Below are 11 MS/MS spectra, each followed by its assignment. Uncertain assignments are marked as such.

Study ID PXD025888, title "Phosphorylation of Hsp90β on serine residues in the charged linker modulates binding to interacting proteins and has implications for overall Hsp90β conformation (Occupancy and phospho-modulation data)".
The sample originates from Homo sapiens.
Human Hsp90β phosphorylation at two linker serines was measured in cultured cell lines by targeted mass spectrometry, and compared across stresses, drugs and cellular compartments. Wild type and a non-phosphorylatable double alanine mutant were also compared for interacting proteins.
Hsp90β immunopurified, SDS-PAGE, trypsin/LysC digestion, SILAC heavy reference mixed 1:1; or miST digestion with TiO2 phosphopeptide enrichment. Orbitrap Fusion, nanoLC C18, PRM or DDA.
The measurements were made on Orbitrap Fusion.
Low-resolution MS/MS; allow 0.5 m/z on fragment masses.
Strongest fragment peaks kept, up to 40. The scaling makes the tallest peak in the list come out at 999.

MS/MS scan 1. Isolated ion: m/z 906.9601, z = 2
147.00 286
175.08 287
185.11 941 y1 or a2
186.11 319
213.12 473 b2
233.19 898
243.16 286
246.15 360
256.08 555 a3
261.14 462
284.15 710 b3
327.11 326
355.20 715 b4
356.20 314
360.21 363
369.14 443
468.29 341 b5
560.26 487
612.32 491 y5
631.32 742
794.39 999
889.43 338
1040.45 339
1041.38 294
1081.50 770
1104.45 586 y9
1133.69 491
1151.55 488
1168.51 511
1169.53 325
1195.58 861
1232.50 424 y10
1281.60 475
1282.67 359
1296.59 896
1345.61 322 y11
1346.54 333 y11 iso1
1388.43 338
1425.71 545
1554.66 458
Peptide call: VIAALLQTM[Oxidation]EDQGNQR[Label:13C(6)15N(4)]
ID confidence: 99%
Also possible: nothing close

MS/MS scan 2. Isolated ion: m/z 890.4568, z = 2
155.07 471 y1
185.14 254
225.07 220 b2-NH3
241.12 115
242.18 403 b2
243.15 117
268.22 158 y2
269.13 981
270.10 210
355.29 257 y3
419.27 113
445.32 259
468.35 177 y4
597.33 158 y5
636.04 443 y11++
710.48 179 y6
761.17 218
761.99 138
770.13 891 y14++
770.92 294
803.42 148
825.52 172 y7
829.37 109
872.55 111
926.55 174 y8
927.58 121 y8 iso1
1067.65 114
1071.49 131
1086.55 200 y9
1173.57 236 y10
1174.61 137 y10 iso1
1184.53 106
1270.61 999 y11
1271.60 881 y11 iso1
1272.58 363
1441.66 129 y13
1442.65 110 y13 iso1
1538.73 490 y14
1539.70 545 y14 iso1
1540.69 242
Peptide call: IQPGNPSC[Carbamidomethyl]TDLELSLK[Label:13C(6)15N(2)]
ID confidence: 99%
Also possible: nothing close

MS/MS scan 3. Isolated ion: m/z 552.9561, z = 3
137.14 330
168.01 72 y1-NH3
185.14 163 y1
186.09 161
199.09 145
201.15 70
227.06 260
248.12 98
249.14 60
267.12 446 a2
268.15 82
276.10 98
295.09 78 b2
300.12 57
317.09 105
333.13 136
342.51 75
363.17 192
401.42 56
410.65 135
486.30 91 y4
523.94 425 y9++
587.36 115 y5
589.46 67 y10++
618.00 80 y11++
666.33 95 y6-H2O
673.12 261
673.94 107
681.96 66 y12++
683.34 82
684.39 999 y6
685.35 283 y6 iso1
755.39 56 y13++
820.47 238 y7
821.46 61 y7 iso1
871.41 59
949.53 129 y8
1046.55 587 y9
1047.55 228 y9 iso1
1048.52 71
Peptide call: FFQGMPEK[Label:13C(6)15N(2)]PTTTVR[Label:13C(6)15N(4)]
ID confidence: 99%
Also possible: nothing close

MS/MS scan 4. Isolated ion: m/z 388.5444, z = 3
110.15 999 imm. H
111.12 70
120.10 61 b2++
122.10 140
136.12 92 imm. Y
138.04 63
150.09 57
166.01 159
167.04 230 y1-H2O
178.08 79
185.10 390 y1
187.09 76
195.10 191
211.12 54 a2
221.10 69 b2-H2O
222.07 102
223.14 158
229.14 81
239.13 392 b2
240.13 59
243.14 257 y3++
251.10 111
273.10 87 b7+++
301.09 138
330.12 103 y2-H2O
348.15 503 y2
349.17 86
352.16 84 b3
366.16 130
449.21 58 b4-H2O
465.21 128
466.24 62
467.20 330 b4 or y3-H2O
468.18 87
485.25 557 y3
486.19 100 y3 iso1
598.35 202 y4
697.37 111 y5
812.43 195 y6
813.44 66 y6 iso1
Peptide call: THIDVIHYR[Label:13C(6)15N(4)]
ID confidence: 99%
Also possible: nothing close

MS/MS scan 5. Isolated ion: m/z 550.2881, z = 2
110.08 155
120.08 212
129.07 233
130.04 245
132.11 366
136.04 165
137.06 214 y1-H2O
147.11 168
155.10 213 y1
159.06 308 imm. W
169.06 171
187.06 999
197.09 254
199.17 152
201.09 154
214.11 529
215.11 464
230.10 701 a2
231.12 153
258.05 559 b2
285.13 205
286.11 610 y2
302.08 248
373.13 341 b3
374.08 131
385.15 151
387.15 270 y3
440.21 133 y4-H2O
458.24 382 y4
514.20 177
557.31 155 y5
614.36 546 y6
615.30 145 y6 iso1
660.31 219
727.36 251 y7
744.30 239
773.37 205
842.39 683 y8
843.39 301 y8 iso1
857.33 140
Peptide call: AWDIGVATMK[Label:13C(6)15N(2)]
ID confidence: 99%
Also possible: nothing close

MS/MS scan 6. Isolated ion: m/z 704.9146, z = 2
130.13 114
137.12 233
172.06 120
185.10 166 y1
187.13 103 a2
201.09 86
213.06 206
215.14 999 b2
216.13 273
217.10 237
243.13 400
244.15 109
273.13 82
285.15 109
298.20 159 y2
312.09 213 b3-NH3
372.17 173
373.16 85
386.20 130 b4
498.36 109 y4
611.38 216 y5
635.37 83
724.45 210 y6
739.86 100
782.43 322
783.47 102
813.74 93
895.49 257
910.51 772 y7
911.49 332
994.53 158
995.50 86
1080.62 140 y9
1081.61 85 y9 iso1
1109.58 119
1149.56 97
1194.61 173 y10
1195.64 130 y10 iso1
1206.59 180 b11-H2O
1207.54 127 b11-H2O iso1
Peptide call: LTNGIWILAELR[Label:13C(6)15N(4)]
ID confidence: 99%
Also possible: nothing close

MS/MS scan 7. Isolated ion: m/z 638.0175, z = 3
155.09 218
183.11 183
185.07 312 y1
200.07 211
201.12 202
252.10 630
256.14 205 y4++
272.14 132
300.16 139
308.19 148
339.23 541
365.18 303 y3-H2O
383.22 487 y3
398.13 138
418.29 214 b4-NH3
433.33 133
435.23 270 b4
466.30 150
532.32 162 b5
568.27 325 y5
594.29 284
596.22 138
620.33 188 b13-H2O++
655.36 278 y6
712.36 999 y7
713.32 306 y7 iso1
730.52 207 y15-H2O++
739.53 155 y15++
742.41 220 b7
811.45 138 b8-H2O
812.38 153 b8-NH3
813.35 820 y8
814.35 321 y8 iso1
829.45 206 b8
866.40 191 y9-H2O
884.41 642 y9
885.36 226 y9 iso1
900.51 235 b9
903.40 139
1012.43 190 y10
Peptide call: K[Label:13C(6)15N(2)]VAQPPLSAQATGSGQPTR[Label:13C(6)15N(4)]
ID confidence: 99%
Also possible: nothing close

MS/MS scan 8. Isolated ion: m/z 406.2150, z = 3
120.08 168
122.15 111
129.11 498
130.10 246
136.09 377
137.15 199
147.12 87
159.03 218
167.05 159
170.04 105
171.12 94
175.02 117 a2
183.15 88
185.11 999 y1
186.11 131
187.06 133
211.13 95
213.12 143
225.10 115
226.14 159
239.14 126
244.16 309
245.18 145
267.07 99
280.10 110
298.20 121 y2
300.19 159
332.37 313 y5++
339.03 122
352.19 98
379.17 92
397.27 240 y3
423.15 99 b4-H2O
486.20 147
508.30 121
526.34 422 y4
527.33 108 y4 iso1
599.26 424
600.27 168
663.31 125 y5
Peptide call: DSHTLHEVLR[Label:13C(6)15N(4)]
ID confidence: 99%
Also possible: nothing close

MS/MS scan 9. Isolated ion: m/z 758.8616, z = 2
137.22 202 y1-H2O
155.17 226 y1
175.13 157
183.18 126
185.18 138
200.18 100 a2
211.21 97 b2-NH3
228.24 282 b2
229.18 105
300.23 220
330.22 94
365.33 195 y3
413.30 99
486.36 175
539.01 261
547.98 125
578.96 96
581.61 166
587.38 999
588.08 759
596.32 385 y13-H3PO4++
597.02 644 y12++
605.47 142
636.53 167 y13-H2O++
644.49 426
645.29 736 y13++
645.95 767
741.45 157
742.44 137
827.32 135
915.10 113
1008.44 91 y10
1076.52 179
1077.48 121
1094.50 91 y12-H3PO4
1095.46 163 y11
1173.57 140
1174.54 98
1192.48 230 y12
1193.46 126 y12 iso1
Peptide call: INPPSS[Phospho]GGTSSSPIK[Label:13C(6)15N(2)]
ID confidence: 45%
Also possible: INPPSSGGTSSS[Phospho]PIK[Label:13C(6)15N(2)] 25%; INPPSSGGTS[Phospho]SSPIK[Label:13C(6)15N(2)] 15%; INPPS[Phospho]SGGTSSSPIK[Label:13C(6)15N(2)] 5%
Too few site-determining ions to place the modification firmly.

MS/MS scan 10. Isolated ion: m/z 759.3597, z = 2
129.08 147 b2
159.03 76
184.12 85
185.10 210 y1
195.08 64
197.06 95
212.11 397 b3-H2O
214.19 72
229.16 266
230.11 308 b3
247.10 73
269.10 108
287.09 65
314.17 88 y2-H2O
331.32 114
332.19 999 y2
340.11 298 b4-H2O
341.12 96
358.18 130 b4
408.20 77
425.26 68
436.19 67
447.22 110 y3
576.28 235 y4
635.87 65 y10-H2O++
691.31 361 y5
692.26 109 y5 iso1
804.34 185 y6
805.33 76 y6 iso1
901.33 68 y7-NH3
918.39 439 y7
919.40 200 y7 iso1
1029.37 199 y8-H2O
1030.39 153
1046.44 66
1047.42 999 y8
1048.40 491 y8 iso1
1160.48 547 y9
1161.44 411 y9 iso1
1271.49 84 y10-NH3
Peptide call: AGTQIENIDEDFR[Label:13C(6)15N(4)]
ID confidence: 99%
Also possible: nothing close

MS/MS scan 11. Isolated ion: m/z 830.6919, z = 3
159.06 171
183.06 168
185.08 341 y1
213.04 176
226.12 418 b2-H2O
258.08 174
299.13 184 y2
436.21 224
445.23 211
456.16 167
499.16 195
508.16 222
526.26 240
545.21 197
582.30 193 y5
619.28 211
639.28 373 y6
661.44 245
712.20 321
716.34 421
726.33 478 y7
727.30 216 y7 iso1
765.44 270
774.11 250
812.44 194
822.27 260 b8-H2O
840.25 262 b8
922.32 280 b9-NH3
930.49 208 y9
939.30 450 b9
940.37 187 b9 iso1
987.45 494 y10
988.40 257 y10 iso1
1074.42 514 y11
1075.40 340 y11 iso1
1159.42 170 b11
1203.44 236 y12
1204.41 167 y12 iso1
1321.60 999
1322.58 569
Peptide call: QDHPSSMGVYGQESGGFSGPGENR[Label:13C(6)15N(4)]
ID confidence: 99%
Also possible: nothing close